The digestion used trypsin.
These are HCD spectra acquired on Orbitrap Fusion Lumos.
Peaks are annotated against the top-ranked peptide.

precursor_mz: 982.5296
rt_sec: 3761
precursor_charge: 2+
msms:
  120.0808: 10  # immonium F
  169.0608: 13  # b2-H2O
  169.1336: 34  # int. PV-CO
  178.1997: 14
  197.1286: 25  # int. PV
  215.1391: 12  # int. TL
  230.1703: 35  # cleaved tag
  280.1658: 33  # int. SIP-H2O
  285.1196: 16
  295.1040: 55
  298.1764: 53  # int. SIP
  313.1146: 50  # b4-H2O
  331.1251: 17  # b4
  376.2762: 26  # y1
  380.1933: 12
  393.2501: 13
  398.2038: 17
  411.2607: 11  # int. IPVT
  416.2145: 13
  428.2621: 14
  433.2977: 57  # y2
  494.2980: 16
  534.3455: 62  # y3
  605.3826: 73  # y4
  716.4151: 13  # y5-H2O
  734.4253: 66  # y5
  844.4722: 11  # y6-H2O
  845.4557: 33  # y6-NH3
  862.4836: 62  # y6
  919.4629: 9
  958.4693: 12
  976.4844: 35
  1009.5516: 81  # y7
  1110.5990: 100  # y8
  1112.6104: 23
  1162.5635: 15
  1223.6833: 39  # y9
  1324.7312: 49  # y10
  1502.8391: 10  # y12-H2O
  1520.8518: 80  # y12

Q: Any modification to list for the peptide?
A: Yes, this peptide carries a TMT 6/10/11-plex tag on K17.

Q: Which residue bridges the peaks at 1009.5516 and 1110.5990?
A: A gap of 101.0474 fits threonine (T), residue mass 101.0477.

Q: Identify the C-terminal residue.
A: Lysine (K)

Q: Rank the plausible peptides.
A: EGGSIPVTLTFQEATGK(tmt)
Posterior probability: 99%

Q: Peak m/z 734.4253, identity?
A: m/z 734.4253 is identified as y5, representing the last 5 residues (EATGK), charge 1+.

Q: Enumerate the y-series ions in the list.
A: y1, y2, y3, y4, y5, y6, y7, y8, y9, y10 and y12.

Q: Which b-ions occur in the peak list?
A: b4.

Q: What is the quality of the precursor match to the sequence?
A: m/z (calc) = 982.5305; error = -0.9 ppm.